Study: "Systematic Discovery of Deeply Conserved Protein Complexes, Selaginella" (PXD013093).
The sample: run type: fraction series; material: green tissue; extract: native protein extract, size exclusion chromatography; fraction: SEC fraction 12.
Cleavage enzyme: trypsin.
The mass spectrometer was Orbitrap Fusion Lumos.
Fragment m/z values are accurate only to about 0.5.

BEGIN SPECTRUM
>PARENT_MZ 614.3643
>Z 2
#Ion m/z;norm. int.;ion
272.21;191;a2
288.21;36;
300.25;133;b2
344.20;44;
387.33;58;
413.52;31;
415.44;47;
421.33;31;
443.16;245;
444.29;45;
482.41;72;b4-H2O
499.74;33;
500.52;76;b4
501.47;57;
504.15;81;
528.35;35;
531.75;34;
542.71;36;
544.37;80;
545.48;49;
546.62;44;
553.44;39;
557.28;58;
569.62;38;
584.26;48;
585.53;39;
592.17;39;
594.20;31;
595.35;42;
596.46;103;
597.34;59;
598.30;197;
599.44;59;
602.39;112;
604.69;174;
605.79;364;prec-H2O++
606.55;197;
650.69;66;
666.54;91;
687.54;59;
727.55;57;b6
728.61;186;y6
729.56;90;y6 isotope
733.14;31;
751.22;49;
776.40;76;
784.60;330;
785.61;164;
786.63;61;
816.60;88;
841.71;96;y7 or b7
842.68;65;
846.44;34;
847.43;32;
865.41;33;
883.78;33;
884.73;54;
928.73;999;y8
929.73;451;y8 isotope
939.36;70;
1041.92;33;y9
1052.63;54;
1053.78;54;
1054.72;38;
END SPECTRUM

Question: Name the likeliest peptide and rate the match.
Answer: WISLINNLVR [confident, 99%]

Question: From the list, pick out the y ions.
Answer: y6, y8 and y9.

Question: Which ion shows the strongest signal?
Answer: The ion y8 gives the peak at m/z 928.73; it corresponds to the last 8 residues (SLINNLVR), charge 1+.

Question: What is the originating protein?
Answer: BURP domain-containing protein (SELMODRAFT_440226, D8R9B6), residues 48 to 57 (other genes whose proteins hold it: 1).

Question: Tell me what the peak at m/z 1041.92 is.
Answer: Identity of m/z 1041.92: y9 - the last 9 residues (ISLINNLVR), charge 1+.